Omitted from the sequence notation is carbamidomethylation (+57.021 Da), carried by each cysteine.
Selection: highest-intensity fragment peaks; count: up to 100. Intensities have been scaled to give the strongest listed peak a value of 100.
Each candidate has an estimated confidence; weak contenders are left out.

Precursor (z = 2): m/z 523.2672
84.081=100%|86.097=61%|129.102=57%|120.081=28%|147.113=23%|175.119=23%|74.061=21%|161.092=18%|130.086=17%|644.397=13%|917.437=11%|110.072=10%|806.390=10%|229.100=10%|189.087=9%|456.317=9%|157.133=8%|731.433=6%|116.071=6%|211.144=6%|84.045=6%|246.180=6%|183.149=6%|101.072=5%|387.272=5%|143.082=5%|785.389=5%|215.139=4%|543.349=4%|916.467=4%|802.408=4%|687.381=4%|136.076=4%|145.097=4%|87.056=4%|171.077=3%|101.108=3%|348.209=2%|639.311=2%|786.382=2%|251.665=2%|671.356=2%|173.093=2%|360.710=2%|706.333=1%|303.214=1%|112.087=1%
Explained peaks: 175.12 (y1); 387.27 (y3); 687.38 (y6); 802.41 (y7); 917.44 (y8); 785.39 (y7-NH3); 101.11 (a1); 84.08 (Imm-K-NH3); 86.10 (Imm-L/I); 87.06 (Imm-N); 112.09 (Imm-R-NH3)
Putative peptide: KDDNADVLR (99%)
Modifications: none | Chemical formula: C42H72N14O17 | Calculated mass: 1044.5200 Da | Error: -0.1 ppm | Matched intensity: 41% | Backbone bonds with an ion: 5 of 8 | Residues the ladder does not order: N4-D6, V7-L8

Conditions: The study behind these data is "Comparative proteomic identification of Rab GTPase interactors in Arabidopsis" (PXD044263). The sample analysed here came from Arabidopsis thaliana. Sample conditions: strain: Col-0; material: roots; treatment: naphthyl acetic acid; dose: 5 µM; time: 3 days after treatment (17 days growth); medium: 0.3x Murashige and Skoog, 1% sucrose, liquid; extract: anti-GFP co-immunoprecipitation of crosslinked microsomes. The peptides come from proteins digested with trypsin. Acquired on Q Exactive.